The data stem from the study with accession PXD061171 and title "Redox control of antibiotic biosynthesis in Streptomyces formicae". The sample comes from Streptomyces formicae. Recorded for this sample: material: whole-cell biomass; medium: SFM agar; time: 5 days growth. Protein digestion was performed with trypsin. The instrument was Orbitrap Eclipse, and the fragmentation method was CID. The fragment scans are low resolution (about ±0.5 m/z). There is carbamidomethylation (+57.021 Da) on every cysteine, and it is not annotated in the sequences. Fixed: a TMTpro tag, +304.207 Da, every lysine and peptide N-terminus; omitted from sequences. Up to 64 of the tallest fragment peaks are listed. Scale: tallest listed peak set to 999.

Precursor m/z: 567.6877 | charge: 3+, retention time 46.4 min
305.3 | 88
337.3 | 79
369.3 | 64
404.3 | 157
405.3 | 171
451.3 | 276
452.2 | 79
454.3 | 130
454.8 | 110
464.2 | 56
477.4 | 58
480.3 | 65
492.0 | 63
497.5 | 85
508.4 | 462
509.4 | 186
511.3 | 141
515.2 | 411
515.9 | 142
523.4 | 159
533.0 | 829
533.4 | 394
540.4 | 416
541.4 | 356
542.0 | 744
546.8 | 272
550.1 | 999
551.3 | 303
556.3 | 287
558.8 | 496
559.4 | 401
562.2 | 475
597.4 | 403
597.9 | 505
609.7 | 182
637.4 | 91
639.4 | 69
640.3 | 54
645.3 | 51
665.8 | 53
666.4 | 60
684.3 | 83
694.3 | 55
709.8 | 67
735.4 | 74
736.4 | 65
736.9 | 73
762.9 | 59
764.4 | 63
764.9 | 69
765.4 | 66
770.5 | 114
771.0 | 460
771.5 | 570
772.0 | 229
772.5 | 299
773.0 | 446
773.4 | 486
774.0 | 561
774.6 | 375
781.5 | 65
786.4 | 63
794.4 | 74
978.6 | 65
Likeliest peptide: KGINGDGK
P(correct): 90%
Lower-ranked matches: -
Mods: only the fixed ones | Formula: C56[13C]21H132N14[15N]6O21 | Calculated monoisotopic mass: 1700.0403 Da | Error: +0.6 ppm | Cleavages seen: 4 of 7 | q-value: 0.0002 | Measured neutral mass: 1700.041 Da | Residues the ladder does not order: G2-N4, G5-D6
Assignments:
451.3 y1 +K
508.4 y2 +G
369.3 b1 2+ +K
511.3 b4 2+ +GIN
597.4 b6 2+ +GD
454.3 y6 2+ or b3 2+
452.2 y1 isotope
509.4 y2 isotope